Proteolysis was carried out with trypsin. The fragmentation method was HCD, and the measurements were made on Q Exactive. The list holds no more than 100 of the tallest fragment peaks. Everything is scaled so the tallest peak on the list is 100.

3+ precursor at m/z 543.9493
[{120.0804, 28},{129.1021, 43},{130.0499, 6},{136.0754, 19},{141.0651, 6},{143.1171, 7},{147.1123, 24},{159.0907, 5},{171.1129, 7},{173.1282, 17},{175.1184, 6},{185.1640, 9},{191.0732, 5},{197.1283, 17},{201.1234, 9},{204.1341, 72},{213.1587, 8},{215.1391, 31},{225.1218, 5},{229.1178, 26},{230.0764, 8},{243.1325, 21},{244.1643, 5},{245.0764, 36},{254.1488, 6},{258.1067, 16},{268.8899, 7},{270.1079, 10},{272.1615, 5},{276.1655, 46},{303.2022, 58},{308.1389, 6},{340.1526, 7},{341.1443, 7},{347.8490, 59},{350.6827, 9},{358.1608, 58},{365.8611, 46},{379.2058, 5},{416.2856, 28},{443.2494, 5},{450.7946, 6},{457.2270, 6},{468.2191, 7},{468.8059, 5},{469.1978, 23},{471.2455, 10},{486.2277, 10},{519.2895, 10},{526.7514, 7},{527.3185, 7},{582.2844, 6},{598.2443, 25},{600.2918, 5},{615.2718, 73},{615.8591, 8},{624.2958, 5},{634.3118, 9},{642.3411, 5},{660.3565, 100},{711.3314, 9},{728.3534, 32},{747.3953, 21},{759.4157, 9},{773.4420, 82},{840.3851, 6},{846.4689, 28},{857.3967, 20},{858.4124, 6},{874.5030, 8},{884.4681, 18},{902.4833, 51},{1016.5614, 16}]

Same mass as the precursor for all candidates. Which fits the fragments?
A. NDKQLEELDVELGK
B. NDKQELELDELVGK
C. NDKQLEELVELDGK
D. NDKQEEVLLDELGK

(B)

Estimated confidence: very strong
Peak assignments: {"147.1123": "y1", "204.1341": "y2", "303.2022": "y3", "416.2856": "y4", "660.3565": "y6", "773.4420": "y7", "902.4833": "y8", "230.0764": "b2", "486.2277": "b4", "615.2718": "b5", "308.1389": "b5^2", "728.3534": "b6", "857.3967": "b7", "129.1021": "y1-H2O", "527.3185": "y5-H2O", "642.3411": "y6-H2O", "884.4681": "y8-H2O", "341.1443": "b3-NH3", "468.2191": "b4-H2O", "469.1978": "b4-NH3", "598.2443": "b5-NH3", "711.3314": "b6-NH3", "185.1640": "internal LV-CO", "201.1234": "internal LD-CO", "213.1587": "internal LV", "215.1391": "internal EL-CO", "225.1218": "internal EL-H2O", "229.1178": "internal LD", "243.1325": "internal EL", "245.0764": "internal DE", "258.1067": "internal QE", "358.1608": "internal ELD", "457.2270": "internal DELV", "471.2455": "internal LELD"}